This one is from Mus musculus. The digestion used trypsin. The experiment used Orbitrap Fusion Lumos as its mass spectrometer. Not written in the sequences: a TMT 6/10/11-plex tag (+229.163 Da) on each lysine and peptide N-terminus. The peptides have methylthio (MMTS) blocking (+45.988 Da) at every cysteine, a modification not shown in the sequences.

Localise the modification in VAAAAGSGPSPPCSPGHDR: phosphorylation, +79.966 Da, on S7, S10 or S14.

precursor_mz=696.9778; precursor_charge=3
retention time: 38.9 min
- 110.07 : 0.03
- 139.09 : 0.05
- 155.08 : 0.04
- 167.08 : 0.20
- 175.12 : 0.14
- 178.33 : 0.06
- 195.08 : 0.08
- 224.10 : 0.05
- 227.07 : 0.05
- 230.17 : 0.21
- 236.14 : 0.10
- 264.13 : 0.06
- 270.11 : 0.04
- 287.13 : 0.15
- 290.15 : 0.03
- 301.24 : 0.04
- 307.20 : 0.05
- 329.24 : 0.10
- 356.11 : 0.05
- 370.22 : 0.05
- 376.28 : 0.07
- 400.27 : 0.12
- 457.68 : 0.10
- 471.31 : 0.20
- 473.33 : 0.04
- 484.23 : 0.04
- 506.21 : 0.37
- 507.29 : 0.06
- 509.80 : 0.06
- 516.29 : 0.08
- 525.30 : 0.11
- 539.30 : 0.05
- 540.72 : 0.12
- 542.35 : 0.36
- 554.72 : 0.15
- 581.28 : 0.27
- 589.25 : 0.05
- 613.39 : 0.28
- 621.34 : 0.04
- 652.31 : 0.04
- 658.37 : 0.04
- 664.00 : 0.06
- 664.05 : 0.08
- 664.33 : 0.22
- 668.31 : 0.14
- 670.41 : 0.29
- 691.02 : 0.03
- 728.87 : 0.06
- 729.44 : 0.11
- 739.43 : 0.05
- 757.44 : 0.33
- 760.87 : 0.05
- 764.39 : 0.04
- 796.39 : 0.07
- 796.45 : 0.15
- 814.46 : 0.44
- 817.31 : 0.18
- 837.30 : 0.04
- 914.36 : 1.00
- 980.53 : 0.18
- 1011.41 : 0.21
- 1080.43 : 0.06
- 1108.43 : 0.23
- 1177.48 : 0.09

The evidence from b7 at 757.44 and b8 at 814.46 fits S10 and not S7. With the modification on S10 there is a fit to y9(2+) at 506.21, y8 at 914.36 and y9 at 1011.41; with it on S14 there is not. The modification is located at S10, i.e. VAAAAGSGPS[Phospho]PPCSPGHDR.

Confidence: 99%
Peak identities:
110.07	immonium H
155.08	int GP
175.12	y1
230.17	cleaved tag
287.13	int AAGS
290.15	y2
301.24	a1
329.24	b1
400.27	b2
457.68	y8(2+)
471.31	b3
484.23	y4
506.21	y9(2+)
540.72	y10-98(2+)
542.35	b4
581.28	y5
589.25	y11-98(2+)
613.39	b5
668.31	y6
670.41	b6
729.44	a7
739.43	b7-18
757.44	b7
796.45	b8-18
814.46	b8
817.31	y7
914.36	y8
980.53	b10-98
1011.41	y9
1080.43	y10-98
1177.48	y11-98